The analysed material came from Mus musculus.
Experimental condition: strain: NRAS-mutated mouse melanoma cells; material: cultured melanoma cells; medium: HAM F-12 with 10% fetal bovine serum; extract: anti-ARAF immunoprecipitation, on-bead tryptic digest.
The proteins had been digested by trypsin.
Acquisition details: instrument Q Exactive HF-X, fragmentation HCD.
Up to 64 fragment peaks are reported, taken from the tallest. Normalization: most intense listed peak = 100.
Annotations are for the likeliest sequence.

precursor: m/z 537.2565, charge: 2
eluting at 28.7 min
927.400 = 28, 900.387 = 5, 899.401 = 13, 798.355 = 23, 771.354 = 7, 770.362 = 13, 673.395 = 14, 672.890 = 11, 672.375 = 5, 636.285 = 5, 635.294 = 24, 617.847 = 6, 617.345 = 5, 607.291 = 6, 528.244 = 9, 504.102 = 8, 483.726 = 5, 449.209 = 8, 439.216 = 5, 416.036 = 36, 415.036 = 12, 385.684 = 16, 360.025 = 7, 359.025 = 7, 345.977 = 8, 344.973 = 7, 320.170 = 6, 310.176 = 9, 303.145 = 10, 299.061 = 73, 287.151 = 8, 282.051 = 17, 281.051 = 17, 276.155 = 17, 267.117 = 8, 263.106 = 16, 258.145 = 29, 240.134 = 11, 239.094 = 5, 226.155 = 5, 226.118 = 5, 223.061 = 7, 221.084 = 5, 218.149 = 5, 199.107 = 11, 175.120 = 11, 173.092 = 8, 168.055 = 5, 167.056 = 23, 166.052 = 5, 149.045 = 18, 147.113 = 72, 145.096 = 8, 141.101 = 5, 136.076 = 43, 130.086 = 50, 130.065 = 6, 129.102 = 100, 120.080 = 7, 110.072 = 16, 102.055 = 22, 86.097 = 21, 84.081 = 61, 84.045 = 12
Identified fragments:
y1: 147.113
y2: 276.155
y3: 439.216
b2: 320.170
b3: 449.209
b4: 635.294
b5: 798.355
b6: 927.400
y1-18: 129.102
y1-17: 130.086
y2-18: 258.145
y4-18: 607.291
b2-17: 303.145
a5: 770.362
a6: 899.401
precursor-18(2+): 528.244
Imm-E-18: 84.045
Imm-K-17: 84.081
Imm-E: 102.055
Imm-Y: 136.076
Likeliest peptide: YREWYEK
Posterior probability: 0.99
Mods: none
Elemental formula: C51H68N12O14
Matched intensity: 52%
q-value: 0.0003
Protein: E3 ubiquitin-protein ligase RBBP6 (Rbbp6, P97868)
Protein positions: 835-841
Order not shown by the fragments: Y1-R2